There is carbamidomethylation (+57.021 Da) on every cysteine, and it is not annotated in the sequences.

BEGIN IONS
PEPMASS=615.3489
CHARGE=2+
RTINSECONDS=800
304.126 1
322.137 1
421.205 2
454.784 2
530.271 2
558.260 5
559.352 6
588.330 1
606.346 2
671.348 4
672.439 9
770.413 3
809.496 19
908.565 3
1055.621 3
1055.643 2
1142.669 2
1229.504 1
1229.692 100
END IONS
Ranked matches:
1. SSFVHLVTALR	99%
Modified residues: none
Theoretical neutral mass: 1228.6928 Da
Error: -7.8 ppm
Matched intensity: 97%
Bond coverage: 7 of 10
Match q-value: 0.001
Precursor neutral mass: 1228.683 Da
Termini: one end was not made by the enzyme
Residues the ladder does not order: T8-R11
Fragment annotation:
m/z 1229.692: parent
m/z 809.496: y7
m/z 672.439: y6
m/z 559.352: y5
m/z 558.260: b5
m/z 671.348: b6
m/z 770.413: b7
m/z 908.565: y8
m/z 530.271: a5
m/z 606.346: parent-H2O++
m/z 421.205: b4
m/z 454.784: y8++
m/z 1055.643: y9
m/z 1142.669: y10
m/z 322.137: b3
m/z 304.126: b3-H2O

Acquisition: The proteins had been digested by trypsin. The mass spectrometer used was timsTOF Pro, with CID as the fragmentation method.